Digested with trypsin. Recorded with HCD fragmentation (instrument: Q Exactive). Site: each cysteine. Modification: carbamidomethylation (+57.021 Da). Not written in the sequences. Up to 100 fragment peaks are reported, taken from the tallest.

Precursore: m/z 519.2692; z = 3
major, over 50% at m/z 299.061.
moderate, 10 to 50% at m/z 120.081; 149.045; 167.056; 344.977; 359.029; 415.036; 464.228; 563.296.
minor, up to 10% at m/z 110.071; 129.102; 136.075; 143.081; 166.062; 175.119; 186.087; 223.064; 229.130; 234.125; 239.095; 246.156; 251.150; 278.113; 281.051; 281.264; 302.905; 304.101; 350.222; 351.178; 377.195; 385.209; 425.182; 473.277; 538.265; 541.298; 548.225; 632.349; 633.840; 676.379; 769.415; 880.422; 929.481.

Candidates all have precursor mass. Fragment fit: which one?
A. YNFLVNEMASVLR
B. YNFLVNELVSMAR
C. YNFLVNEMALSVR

B.

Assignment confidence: 0.99
Explained peaks: 175.119 y1 +R, 246.156 y2 +A, 377.195 y3 +M, 464.228 y4 +S, 563.296 y5 +V, 676.379 y6 +L, 278.113 b2 +YN, 425.182 b3 +F, 538.265 b4 +L, 880.422 b7 +VNE, 229.130 y2-NH3, 120.081 imm(F), 136.075 imm(Y)